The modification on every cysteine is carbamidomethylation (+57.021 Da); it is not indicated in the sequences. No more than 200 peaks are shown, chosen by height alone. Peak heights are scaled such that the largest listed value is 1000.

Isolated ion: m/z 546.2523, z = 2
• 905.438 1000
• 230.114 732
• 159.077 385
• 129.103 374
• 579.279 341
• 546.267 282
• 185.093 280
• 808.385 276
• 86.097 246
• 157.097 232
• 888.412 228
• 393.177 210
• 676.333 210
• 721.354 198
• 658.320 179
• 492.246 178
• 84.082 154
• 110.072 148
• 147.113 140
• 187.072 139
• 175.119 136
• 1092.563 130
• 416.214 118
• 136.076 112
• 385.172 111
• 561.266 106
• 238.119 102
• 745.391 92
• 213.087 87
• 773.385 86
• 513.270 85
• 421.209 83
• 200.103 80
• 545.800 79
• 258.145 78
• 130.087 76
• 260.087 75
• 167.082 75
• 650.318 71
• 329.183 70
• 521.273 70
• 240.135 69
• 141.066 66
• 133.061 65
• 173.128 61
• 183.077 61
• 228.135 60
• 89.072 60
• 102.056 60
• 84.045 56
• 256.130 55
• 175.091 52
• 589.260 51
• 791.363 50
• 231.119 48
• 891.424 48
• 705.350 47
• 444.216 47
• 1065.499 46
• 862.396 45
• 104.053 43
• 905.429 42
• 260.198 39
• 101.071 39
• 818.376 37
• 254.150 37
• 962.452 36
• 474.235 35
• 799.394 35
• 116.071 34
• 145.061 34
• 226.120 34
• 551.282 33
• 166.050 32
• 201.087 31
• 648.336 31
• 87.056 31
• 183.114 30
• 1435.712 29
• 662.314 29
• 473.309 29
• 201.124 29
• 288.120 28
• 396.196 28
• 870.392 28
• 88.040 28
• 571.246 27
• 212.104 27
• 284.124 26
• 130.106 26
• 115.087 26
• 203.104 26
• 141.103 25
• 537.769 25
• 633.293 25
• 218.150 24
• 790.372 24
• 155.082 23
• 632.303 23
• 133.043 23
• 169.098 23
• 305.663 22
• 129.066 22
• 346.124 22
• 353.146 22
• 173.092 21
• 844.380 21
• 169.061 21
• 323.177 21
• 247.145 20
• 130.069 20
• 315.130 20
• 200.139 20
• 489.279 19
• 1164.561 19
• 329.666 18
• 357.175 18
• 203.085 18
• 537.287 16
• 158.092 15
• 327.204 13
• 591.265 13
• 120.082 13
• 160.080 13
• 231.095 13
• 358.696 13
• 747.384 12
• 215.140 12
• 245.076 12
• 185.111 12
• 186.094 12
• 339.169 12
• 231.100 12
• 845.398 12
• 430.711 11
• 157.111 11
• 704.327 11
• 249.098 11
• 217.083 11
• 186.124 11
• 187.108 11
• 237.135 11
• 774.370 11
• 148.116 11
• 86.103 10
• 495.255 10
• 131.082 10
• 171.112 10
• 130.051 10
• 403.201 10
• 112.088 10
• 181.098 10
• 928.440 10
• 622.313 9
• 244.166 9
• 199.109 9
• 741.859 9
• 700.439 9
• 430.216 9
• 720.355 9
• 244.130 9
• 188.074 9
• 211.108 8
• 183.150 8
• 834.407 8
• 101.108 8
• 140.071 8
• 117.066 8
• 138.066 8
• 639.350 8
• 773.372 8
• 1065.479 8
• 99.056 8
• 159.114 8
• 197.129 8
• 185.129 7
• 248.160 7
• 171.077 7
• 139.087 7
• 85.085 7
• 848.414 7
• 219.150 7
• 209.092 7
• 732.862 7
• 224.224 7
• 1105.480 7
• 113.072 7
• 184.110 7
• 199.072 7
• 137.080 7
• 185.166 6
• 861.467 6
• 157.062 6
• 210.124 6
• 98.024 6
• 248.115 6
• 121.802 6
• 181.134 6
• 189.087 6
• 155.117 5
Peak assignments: {"133.061": "y1", "230.114": "y2", "393.177": "y3", "521.273": "y4", "650.318": "y5", "721.354": "y6", "808.385": "y7", "905.438": "y8", "187.072": "b2", "284.124": "b3", "862.396": "b8", "212.104": "y2-H2O", "213.087": "y2-NH3", "632.303": "y5-H2O", "633.293": "y5-NH3", "704.327": "y6-NH3", "790.372": "y7-H2O", "791.363": "y7-NH3", "888.412": "y8-NH3", "444.216": "y8-H2O++", "169.061": "b2-H2O", "353.146": "b4-H2O", "844.380": "b8-H2O", "88.040": "a1", "159.077": "a2", "256.130": "a3", "141.103": "int. AP-CO", "157.097": "int. PS-CO", "167.082": "int. PS-H2O", "169.098": "int. AP", "173.092": "int. AE-CO", "183.077": "int. AE-H2O", "185.093": "int. PS", "201.087": "int. AE", "240.135": "int. EK-H2O", "258.145": "int. EK", "288.120": "int. SAE", "329.183": "int. AEK", "385.172": "int. PSAE", "403.201": "int. EKY-H2O", "416.214": "int. SAEK", "421.209": "int. EKY", "492.246": "int. AEKY", "513.270": "int. PSAEK", "676.333": "int. PSAEKY", "84.045": "imm E-H2O", "84.082": "imm K-NH3", "87.056": "imm N", "101.108": "imm K", "102.056": "imm E", "136.076": "imm Y", "85.085": "imm K-NH3 M+1", "137.080": "imm Y M+1", "160.080": "a2 M+1", "188.074": "b2 M+1", "231.119": "y2 M+1"}
Possible identities: {"DAPSAEKYPN": "99%"}
Modified residues: none
Chemical formula: C47H70N12O18
Share of listed intensity explained: 55%
Protein: Elongation factor 1-beta (SMACR_07431, A0A8S8ZQ80)
Position in protein: 43-52
Observed mass: 1090.490 Da
Peptide ends: one end was not made by the enzyme
Order taken from the database: D1-A2

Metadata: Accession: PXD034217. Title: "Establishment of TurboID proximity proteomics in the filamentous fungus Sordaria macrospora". Source species: Sordaria macrospora. Experimental condition: material: mycelium; medium: Sordaria Westergaard's medium with 50 nM biotin and 40 mg/L arginine; time: 4 days growth; treatment: biotin boost 10 µM, 30 min; extract: biotin affinity purification (Strep-Tactin). Digest: trypsin. The experiment used Q Exactive HF as its mass spectrometer. Fragments with a clear isotope pattern were recalculated as singly charged ions.